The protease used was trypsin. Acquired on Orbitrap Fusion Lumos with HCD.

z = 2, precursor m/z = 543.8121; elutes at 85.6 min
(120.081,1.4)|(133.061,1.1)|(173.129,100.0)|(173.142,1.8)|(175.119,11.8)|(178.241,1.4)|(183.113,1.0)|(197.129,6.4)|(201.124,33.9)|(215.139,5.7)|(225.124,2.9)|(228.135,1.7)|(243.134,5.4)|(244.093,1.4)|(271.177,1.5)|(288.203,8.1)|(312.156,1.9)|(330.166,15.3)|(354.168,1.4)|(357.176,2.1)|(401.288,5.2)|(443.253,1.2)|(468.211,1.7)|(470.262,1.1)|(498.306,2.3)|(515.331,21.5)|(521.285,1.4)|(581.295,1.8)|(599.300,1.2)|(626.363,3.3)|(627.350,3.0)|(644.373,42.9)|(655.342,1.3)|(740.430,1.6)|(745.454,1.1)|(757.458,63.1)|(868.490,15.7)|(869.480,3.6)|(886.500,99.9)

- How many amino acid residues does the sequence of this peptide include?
  9 residues in total.

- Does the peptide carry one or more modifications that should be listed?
  No, there is none to report.

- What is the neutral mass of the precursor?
  1085.610 Da [(m/z − 1.00728) × 2].

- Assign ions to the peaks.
  175.119 [y1 +R], 288.203 [y2 +L], 401.288 [y3 +L], 515.331 [y4 +N], 644.373 [y5 +E], 757.458 [y6 +L], 886.500 [y7 +E], 201.124 [b2 +SL], 330.166 [b3 +E], 443.253 [b4 +L], 271.177 [y2-NH3], 498.306 [y4-NH3], 626.363 [y5-H2O], 627.350 [y5-NH3], 740.430 [y6-NH3], 868.490 [y7-H2O], 869.480 [y7-NH3], 183.113 [b2-H2O], 312.156 [b3-H2O], 173.129 [a2], 215.139 [internal LE-CO], 225.124 [internal LE-H2O], 228.135 [internal NL], 243.134 [internal LE], 244.093 [internal EN], 357.176 [internal LEN], 470.262 [internal LENL]

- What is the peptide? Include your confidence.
  SLELENLLR - near certain

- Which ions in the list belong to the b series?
  b2, b3 and b4.

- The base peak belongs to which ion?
  The peak at m/z 173.129 belongs to a2, i.e. the first 2 residues (SL), charge 1+, minus CO.